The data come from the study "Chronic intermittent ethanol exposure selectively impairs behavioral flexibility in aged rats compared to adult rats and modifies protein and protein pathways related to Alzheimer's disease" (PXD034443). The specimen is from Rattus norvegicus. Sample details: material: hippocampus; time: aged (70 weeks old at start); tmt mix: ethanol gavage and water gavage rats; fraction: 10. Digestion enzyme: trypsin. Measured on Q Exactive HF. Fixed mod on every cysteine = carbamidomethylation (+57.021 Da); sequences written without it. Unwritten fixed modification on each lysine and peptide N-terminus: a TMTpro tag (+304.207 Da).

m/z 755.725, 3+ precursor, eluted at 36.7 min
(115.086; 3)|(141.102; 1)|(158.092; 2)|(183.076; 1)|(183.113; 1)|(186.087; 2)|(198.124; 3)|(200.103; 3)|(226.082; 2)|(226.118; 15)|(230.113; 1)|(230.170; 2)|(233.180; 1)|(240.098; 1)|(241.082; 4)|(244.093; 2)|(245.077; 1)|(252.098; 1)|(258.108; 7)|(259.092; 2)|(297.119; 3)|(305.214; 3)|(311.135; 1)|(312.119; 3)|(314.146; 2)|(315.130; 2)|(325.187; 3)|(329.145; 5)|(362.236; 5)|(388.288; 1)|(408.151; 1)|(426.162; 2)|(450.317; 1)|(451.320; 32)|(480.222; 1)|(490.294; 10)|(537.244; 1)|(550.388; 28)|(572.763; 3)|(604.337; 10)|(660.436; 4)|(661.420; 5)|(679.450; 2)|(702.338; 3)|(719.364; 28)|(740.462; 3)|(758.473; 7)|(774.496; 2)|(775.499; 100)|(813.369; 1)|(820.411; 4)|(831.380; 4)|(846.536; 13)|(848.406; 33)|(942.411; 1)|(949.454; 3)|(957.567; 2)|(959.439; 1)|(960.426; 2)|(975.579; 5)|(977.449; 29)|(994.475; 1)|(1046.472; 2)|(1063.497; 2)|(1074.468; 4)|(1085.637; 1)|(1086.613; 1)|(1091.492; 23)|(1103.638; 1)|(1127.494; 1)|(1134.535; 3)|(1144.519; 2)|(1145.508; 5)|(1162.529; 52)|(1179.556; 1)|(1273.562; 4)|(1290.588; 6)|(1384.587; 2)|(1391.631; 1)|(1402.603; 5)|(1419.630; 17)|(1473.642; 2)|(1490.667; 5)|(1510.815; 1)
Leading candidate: GQNDEENAQEAPQVK
Reliability: 99%
Elemental formula: C82[13C]14H155N23[15N]4O35 | Calculated mass: 2264.1530 Da | Matched intensity: 93% | Bonds covered: 13 of 14 | Precursor neutral mass: 2264.153 Da
Annotated peaks:
158.092: internal-NA-CO
186.087: internal-NA
198.124: internal-PQ-CO
200.103: internal-AQ
226.082: internal-EN-H2O
226.118: internal-PQ
230.113: internal-QE-CO
240.098: internal-QE-H2O
241.082: internal-EE-H2O
244.093: internal-EN
245.077: internal-DE
258.108: internal-QE
259.092: internal-EE
297.119: internal-ENA-H2O
305.214: intact tag
311.135: internal-AQE-H2O
314.146: internal-NAQ
315.130: internal-ENA
325.187: internal-PQV
329.145: internal-AQE
362.236: b1
451.320: y1
490.294: b2
550.388: y2
604.337: b3
660.436: y3-H2O
661.420: y3-NH3
702.338: b4-NH3
719.364: b4
758.473: y4-NH3
775.499: y4
820.411: a5
831.380: b5-NH3
846.536: y5
848.406: b5
949.454: a6
957.567: y6-H2O
959.439: b6-H2O
960.426: b6-NH3
975.579: y6
977.449: b6
1063.497: a7
1074.468: b7-NH3
1085.637: y7-H2O
1086.613: y7-NH3
1091.492: b7
1103.638: y7
1134.535: a8
1144.519: b8-H2O
1145.508: b8-NH3
1162.529: b8
1273.562: b9-NH3
1290.588: b9
1391.631: a10
1402.603: b10-NH3
1419.630: b10
1473.642: b11-NH3
1490.667: b11